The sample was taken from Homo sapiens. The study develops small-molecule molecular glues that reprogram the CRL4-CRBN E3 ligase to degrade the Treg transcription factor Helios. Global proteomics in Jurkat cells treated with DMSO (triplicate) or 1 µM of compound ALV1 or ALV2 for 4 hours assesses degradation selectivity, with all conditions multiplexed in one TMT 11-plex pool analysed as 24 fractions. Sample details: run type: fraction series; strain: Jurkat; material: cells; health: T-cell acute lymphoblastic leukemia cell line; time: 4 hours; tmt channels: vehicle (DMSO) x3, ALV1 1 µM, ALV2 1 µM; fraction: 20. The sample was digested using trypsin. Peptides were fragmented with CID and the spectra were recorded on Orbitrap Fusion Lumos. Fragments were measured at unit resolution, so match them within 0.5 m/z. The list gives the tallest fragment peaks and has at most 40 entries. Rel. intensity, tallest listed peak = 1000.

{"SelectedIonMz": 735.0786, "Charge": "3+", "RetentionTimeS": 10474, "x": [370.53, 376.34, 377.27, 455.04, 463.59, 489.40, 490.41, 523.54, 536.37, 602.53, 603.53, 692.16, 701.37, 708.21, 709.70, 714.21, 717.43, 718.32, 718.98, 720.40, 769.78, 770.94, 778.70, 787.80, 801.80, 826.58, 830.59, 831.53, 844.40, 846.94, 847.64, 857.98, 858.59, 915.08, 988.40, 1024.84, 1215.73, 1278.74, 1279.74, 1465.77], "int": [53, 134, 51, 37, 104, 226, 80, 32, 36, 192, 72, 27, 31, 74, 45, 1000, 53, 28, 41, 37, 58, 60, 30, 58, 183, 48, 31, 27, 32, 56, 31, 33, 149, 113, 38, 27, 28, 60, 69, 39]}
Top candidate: (tmt)-LTESGLSM(ox)VDWHLIK(tmt) (99%)
Modifications: a TMT 6/10/11-plex tag on the N-terminus, oxidation on M8 and a TMT 6/10/11-plex tag on K15; Theoretical neutral mass: 2202.2124 Da; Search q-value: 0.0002; Species: Homo sapiens; Measured neutral mass: 2202.214 Da
Peak assignments: y4++ at 370.53, y1 at 376.34, y5++ at 463.59, y2 at 489.40, y2 M+1 at 490.41, y3 at 602.53, y3 M+1 at 603.53, b5 at 717.43, b5 M+1 at 718.32, b12++ at 801.80, b6 at 830.59, b13++ at 857.98, b10 at 1278.74